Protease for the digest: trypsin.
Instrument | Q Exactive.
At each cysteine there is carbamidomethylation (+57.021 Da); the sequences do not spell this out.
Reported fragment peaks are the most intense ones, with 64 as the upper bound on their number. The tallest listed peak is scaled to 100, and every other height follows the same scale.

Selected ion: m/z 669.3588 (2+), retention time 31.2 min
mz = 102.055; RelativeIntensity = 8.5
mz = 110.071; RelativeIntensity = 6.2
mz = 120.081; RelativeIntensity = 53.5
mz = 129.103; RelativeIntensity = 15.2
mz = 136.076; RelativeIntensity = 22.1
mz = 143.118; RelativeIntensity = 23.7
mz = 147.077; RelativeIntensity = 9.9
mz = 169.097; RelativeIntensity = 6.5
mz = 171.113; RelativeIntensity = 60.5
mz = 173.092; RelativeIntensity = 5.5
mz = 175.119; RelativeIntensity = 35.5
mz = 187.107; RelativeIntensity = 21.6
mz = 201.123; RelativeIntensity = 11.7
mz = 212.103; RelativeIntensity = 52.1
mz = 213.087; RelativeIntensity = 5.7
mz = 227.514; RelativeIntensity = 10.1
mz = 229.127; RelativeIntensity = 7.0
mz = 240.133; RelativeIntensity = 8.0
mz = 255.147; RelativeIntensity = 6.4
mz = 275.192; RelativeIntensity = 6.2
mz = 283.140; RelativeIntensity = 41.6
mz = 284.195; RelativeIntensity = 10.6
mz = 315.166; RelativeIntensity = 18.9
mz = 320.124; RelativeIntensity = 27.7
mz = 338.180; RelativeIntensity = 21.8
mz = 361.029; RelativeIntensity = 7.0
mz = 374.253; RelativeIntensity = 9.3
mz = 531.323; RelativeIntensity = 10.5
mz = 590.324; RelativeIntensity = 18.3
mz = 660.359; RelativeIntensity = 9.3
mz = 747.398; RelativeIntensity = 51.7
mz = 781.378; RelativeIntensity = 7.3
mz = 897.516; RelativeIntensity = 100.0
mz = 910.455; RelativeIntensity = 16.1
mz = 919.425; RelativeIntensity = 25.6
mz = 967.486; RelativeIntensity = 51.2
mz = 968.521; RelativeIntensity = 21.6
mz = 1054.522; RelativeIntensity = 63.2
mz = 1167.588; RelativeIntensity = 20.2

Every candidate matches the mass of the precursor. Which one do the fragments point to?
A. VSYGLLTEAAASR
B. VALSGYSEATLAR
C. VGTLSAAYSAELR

Candidate B.

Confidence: near certain, 99%
Annotation: 102.055 (imm. E); 136.076 (imm. Y); 143.118 (a2); 171.113 (b2); 173.092 (int. AT); 175.119 (y1); 201.123 (int. LS); 229.127 (y2-17); 284.195 (b3); 531.323 (y5); 660.359 (y6); 747.398 (y7); 910.455 (y8); 967.486 (y9); 1054.522 (y10); 1167.588 (y11)